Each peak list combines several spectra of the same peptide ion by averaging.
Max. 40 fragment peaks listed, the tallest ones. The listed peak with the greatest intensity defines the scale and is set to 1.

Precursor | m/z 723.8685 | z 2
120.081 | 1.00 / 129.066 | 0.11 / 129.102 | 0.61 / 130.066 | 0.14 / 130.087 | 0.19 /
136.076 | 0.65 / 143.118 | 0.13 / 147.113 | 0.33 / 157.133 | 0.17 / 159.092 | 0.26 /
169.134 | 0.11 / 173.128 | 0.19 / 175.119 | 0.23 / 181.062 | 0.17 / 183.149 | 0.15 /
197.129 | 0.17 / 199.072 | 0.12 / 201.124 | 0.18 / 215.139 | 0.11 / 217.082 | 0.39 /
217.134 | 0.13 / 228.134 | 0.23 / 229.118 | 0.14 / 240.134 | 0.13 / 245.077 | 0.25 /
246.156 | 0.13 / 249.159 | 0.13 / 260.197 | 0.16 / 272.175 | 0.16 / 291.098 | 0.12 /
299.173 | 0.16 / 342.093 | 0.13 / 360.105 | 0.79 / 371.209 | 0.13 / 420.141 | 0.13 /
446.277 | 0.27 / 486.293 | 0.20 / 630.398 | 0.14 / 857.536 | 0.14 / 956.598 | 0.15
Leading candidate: DEDMVNLALWLK, probability 99%
PTMs: none
Monoisotopic mass: 1445.7225 Da
Bonds covered: 7 of 11
From protein: UPF0313 protein YgiQ (ygiQ, Q46861)
Organism: Escherichia coli
Residues the ladder does not order: D1-E2, V5-L7, A8-L9
Interpreted peaks:
360.105 b3
129.102 y1-H2O
217.082 a2
147.113 y1
446.277 y3
159.092 imm. W
245.077 b2
130.087 y1-NH3
260.197 y2
299.173 internal NLA
956.598 y8
630.398 y5
371.209 internal ALW
342.093 b3-H2O

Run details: The sample material stems from Escherichia coli. Fragmentation type: HCD.